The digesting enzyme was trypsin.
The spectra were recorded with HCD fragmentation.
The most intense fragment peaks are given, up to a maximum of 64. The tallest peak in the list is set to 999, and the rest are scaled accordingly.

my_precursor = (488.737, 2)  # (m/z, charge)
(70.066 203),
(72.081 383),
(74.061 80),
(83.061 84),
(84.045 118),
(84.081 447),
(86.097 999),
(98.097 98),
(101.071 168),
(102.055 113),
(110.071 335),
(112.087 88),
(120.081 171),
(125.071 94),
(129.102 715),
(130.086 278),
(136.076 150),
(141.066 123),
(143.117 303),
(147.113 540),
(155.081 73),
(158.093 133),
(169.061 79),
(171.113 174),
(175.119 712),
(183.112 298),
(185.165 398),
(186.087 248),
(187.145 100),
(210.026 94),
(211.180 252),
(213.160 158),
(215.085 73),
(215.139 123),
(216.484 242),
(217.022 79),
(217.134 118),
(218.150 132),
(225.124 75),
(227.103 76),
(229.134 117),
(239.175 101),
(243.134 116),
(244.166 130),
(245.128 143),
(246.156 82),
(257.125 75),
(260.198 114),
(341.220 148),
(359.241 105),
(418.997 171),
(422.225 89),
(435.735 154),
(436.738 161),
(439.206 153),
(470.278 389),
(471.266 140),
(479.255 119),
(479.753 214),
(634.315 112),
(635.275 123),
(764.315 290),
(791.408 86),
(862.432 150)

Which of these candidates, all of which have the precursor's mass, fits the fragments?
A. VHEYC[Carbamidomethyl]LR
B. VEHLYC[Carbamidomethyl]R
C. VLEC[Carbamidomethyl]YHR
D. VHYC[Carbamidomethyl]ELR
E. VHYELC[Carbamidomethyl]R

(C)

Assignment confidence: 95%
Fragment ions:
- 72.081: V immonium
- 84.045: E-H2O immonium
- 86.097: L/I immonium
- 102.055: E immonium
- 110.071: H immonium
- 112.087: R-NH3 immonium
- 136.076: Y immonium
- 158.093: y1-NH3
- 175.119: y1
- 185.165: a2
- 213.160: b2
- 439.206: y6++
- 635.275: y4
- 764.315: y5